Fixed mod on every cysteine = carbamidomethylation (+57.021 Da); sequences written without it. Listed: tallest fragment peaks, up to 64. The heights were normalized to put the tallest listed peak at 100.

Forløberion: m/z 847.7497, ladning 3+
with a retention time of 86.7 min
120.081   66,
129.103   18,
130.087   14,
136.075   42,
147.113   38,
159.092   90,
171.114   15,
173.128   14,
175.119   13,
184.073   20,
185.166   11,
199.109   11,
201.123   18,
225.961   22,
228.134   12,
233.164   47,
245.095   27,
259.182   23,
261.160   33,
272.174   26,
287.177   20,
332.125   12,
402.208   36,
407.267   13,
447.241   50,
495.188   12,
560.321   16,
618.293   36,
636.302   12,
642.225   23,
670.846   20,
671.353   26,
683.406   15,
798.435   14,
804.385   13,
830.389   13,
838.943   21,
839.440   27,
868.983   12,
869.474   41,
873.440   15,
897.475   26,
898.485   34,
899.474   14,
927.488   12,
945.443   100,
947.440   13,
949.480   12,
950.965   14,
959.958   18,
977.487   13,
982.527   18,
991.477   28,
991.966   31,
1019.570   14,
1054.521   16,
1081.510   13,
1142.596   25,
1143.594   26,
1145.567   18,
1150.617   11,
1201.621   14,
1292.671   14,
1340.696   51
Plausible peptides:
  LFWLPM[+15.9949]SYM[+15.9949]PTCIADYIFLK | 99%
Mods: oxidation on M6 and oxidation on M9 | Explained intensity: 51% | Cleavages seen: 11 of 19 | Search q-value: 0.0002 | Source protein: Dehydrogenase/reductase 9 (DHRS9, A0A2U9AVC4) | Position in protein: 290-309 | Neutral mass: 2540.227 Da
Fragment assignments: 159.092 [imm(W)]; 120.081 [imm(F)]; 1340.696 [y11]; 447.241 [b3]; 233.164 [a2]; 136.075 [imm(Y)]; 869.474 [y7]; 147.113 [y1]; 261.160 [b2]; 991.477 [y16++]; 245.095 [internal PM[+15.9949]]; 1143.594 [y9 iso1]; 671.353 [y11++ iso1]; 1142.596 [y9]; 642.225 [internal PM[+15.9949]SYM[+15.9949]]; 670.846 [y11++]; 129.103 [y1-H2O]; 1054.521 [b8]; 560.321 [b4]; 171.114 [internal PT-CO]; 873.440 [b7-H2O]; 683.406 [y5]; 798.435 [y6]; 130.087 [y1-NH3]; 407.267 [y3]; 495.188 [internal PM[+15.9949]SY]; 199.109 [internal PT]

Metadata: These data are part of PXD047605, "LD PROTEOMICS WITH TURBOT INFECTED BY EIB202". The sample derives from Scophthalmus maximus. The proteins underwent trypsin digestion. Instrument used: Q Exactive HF. Fragmentation used: HCD.